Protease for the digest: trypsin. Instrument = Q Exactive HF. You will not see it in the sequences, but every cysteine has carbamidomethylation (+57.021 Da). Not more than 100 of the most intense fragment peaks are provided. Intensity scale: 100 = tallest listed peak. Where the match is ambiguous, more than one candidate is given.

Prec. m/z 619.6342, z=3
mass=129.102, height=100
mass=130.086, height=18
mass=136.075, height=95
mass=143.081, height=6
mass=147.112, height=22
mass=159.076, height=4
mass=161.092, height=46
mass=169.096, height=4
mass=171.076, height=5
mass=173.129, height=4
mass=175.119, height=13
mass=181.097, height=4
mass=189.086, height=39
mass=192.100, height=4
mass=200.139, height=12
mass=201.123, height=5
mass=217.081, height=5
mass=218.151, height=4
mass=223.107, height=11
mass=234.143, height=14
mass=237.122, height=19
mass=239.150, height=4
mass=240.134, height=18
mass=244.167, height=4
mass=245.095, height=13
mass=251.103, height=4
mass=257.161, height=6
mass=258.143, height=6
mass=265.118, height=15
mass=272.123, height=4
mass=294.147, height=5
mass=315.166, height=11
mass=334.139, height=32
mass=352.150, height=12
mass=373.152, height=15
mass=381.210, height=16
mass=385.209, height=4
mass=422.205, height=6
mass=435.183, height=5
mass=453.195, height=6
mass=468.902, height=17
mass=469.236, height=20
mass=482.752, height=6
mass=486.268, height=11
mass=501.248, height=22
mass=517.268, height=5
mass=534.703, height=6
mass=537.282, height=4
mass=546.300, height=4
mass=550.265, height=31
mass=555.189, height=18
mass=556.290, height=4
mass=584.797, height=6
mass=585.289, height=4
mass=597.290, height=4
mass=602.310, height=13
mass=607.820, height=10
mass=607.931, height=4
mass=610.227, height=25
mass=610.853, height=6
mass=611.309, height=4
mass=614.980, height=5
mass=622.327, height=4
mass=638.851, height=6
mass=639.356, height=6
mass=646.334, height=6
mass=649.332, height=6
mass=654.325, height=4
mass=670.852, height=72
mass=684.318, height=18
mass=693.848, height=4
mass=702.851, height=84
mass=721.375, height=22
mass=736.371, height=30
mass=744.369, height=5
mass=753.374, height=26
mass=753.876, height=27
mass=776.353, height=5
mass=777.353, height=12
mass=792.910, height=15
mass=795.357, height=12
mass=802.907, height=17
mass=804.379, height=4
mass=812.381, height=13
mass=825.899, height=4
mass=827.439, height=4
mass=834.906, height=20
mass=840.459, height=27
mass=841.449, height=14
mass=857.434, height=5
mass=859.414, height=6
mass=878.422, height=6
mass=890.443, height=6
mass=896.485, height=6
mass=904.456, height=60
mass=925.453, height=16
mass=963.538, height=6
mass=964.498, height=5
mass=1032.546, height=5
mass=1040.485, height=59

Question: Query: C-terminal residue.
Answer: Lysine (K).

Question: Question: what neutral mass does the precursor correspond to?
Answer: In daltons, 1855.881, from (m/z − 1.00728) × 3.

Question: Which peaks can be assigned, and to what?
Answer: 147.112 (y1+ +K), 294.147 (y2+ +M[+15.9949]), 422.205 (y4+ +GA), 550.265 (y6+ +GA), 649.332 (y7+ +V), 736.371 (y8+ +S), 904.456 (y10+ +PA), 1032.546 (y11+ +K), 702.851 (y14++ +PM[+15.9949]Q), 753.374 (y15++ +T), 834.906 (y16++ +Y), 878.422 (y17++ +S), 189.086 (b2+ +TS), 352.150 (b3+ +Y), 453.195 (b4+ +T), 129.102 (y1-H2O+), 130.086 (y1-NH3+), 486.268 (y6-CH4SO+), 840.459 (y10-CH4SO+), 670.852 (y14-CH4SO++), 693.848 (y14-H2O++), 721.375 (y15-CH4SO++), 744.369 (y15-H2O++), 802.907 (y16-CH4SO++), 825.899 (y16-H2O++), 171.076 (b2-H2O+), 334.139 (b3-H2O+), 435.183 (b4-H2O+), 161.092 (a2+), 240.134 (int(ASV-H2O)), 258.143 (int(ASV)), 315.166 (int(ASVG)), 373.152 (int(PM[+15.9949]Q)), 501.248 (int(PM[+15.9949]QK)), 136.075 (Y immonium), 753.876 (y15++ 13C)

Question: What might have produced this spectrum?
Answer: TSYTPM[+15.9949]QKPASVGAGAM[+15.9949]K, very high